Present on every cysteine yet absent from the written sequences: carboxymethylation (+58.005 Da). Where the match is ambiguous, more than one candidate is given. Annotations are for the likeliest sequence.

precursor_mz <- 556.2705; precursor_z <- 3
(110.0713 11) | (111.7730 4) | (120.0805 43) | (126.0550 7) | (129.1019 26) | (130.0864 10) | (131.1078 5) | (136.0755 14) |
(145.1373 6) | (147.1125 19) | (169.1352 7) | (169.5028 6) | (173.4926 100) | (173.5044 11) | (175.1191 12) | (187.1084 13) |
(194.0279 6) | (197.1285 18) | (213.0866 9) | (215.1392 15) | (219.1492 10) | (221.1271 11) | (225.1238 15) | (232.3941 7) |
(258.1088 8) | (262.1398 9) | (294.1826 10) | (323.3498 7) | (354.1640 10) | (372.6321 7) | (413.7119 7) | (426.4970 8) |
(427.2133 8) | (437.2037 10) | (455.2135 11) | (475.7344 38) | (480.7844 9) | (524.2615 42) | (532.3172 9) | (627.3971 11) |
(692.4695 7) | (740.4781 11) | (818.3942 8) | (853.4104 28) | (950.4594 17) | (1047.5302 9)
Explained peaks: 120.0805 -> immonium F, 524.2615 -> y9++, 475.7344 -> y8++, 853.4104 -> y7, 129.1019 -> y1-H2O, 147.1125 -> y1, 950.4594 -> y8, 215.1392 -> a2, 225.1238 -> b2-H2O, 110.0713 -> immonium H, 455.2135 -> b4-H2O, 354.1640 -> b3-H2O, 130.0864 -> y1-NH3, 262.1398 -> y2, 1047.5302 -> y9, 427.2133 -> y7++
Candidates:
- ELETFPPPEDLHDK: fairly confident, 90%
Theoretical neutral mass: 1665.7886 Da | Precursor error: +0.6 ppm | Bond coverage: 5 of 13 | Order taken from the database: E1-F5, P8-H12

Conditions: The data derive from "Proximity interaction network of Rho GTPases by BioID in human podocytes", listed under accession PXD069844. The analysed material came from Homo sapiens. The sample: material: immortalized podocytes, streptavidin pulldown. The peptides come from proteins digested with trypsin. MS used: Orbitrap Fusion.